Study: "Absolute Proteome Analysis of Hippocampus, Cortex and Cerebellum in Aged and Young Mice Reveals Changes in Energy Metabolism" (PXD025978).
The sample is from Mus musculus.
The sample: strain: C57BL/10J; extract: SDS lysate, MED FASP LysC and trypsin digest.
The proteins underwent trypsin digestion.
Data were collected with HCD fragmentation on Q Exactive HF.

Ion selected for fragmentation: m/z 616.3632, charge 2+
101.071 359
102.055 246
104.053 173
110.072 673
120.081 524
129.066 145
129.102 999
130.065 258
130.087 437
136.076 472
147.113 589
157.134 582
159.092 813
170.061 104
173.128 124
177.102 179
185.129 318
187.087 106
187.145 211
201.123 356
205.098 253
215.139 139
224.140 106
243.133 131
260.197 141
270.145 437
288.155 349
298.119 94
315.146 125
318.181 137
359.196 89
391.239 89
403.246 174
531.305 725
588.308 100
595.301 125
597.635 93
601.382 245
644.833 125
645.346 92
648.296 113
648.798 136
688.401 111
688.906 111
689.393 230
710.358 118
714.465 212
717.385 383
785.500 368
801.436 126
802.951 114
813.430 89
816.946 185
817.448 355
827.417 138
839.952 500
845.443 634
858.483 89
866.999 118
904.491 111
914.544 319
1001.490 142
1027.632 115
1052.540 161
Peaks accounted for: 147.113 y1 +K, 601.382 y5, 714.465 y6 +L, 785.500 y7 +A, 914.544 y8 +E, 1027.632 y9 +L, 205.098 b2 +GF, 318.181 b3 +L, 129.102 y1-H2O, 130.087 y1-NH3, 187.087 b2-H2O, 177.102 a2, 101.071 immonium Q, 102.055 immonium E, 120.081 immonium F
Rank 1: GFLEALGRLQK - confident, 98%
Calculated mass: 1230.7085 Da
Error: +2.8 ppm
Protein match: Cytosolic 5'-nucleotidase 1A (Nt5c1a, A3KFX0)
Location: 249-259
Organism: Mus musculus
Neutral mass: 1230.712 Da
Stretches of unproven order: G1-F2, G7-Q10